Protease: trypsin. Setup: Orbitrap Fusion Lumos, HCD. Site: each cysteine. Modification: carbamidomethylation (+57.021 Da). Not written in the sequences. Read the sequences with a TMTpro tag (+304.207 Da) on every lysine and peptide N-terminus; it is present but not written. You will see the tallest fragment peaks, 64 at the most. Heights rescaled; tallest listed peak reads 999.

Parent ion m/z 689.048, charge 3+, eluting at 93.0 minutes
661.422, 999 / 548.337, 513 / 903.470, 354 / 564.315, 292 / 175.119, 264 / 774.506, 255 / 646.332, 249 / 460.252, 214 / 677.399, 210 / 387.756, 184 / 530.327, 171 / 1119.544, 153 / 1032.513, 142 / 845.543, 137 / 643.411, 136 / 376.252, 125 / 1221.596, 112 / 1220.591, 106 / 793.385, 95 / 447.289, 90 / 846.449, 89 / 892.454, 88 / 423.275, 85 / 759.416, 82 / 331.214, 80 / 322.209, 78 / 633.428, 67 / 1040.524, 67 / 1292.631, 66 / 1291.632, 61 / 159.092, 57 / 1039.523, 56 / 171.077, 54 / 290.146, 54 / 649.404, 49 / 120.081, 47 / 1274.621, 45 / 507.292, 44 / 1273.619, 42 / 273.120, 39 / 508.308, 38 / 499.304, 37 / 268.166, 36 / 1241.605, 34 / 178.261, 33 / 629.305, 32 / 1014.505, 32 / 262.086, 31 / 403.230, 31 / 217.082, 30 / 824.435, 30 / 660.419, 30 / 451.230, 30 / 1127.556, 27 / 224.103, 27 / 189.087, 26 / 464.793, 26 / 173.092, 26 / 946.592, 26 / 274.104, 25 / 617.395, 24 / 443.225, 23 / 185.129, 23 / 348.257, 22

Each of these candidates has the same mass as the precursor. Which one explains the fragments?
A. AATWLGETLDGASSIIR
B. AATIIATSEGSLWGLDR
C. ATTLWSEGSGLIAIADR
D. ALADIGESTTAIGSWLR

B

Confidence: firm
Assigned peaks: imm W (159.09), int TS-H2O (171.08), int AT (173.09), y1 (175.12), int IA (185.13), int TS (189.09), int SE (217.08), y2-NH3 (273.12), int SEG (274.10), y2 (290.15), a1 (348.26), b1 (376.25), y3 (403.23), y4-NH3 (443.23), b2 (447.29), y4 (460.25), b3-H2O (530.33), b3 (548.34), y5-NH3 (629.31), a4 (633.43), b4-H2O (643.41), y5 (646.33), b4 (661.42), y6 (759.42), b5 (774.51), b6 (845.54), y7 (846.45), y8 (903.47), b7 (946.59), y9-H2O (1014.51), y9 (1032.51), y10 (1119.54), y11 (1220.59), y11+i (1221.60), y12-H2O (1273.62), y12-H2O+i (1274.62), y12 (1291.63), y12+i (1292.63)